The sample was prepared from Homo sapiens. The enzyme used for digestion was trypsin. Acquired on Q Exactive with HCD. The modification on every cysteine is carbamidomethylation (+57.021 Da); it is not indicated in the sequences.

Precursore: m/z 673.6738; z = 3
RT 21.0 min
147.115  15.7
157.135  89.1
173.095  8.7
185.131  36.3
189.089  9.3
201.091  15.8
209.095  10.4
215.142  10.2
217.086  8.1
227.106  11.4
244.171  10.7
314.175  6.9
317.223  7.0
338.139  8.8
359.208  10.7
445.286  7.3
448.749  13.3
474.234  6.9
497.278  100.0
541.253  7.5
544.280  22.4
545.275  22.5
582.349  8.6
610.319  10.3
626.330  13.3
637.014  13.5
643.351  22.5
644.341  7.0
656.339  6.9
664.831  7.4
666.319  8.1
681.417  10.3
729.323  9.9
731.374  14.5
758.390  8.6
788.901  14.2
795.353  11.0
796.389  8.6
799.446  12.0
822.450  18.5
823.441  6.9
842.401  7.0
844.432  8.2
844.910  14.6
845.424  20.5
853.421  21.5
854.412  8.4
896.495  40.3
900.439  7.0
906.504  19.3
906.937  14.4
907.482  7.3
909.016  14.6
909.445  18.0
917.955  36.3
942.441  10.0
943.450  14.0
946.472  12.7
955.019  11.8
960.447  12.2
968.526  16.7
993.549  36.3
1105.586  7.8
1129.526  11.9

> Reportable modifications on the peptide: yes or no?
No reportable modification.

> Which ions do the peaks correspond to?
157.135 (a2), 185.131 (b2), 917.955 (y16²⁺), 853.421 (y15²⁺), 968.526 (y9), 147.115 (y1), 844.910 (y15-NH3²⁺), 788.901 (y14²⁺), 681.417 (y6), 610.319 (y11²⁺), 582.349 (y5), 1105.586 (y10), 445.286 (y4), 317.223 (y3), 314.175 (b3)

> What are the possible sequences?
ALEEDIENHATDVHQAVK (secure, 99%)

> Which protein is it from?
Isoform 2 of Microtubule-actin cross-linking factor 1, isoforms 1/2/3/4/5 (MACF1, Q9UPN3-2), residues 3431 to 3448; the same sequence is also encoded elsewhere (other genes: 1).

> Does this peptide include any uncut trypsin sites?
Zero.

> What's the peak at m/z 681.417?
That peak, m/z 681.417, is y6: the last 6 residues (VHQAVK), charge 1+.

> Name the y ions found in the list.
y1, y3, y4, y5, y6, y9, y10, y11, y14, y15 and y16.